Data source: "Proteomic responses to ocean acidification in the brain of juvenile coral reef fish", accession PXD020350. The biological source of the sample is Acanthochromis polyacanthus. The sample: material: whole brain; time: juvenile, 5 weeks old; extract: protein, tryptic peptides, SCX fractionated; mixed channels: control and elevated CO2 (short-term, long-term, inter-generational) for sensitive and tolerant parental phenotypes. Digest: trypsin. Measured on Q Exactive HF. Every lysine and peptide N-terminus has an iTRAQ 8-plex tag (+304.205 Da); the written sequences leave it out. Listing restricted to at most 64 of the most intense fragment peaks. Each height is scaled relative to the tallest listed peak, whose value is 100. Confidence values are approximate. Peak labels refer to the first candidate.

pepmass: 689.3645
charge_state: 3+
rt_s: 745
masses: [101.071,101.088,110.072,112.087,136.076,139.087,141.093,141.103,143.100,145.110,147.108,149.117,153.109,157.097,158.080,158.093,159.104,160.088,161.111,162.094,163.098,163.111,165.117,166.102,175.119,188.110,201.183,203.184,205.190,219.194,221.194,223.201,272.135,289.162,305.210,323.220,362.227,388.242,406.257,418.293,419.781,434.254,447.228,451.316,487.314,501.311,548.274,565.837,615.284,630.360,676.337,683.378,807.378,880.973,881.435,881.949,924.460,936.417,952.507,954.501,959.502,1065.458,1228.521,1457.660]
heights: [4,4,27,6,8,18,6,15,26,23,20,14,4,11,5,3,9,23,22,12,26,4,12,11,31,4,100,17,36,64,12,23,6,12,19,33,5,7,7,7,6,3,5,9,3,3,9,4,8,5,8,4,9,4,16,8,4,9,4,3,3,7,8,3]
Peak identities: 175.12 y1 +R; 289.16 y2 +N; 447.23 y4 +SA; 548.27 y5 +T; 676.34 y6 +Q; 807.38 y7 +M; 936.42 y8 +E; 1065.46 y9 +E; 1228.52 y10 +Y; 406.26 b1 +T; 419.78 b2 2+ +K; 501.31 b3 2+ +Y; 565.84 b4 2+ +E; 630.36 b5 2+ +E; 158.09 y1-NH3; 272.14 y2-NH3; 101.07 imm(Q); 112.09 imm(R-NH3); 136.08 imm(Y); 305.21 whole tag
Ranking:
* TKYEEMQTSANR 99%
Molecular formula: C73[13C]14H144N24[15N]2O29S; Calculated mass: 2065.0724 Da; Error: -0.3 ppm; Matched intensity: 20%; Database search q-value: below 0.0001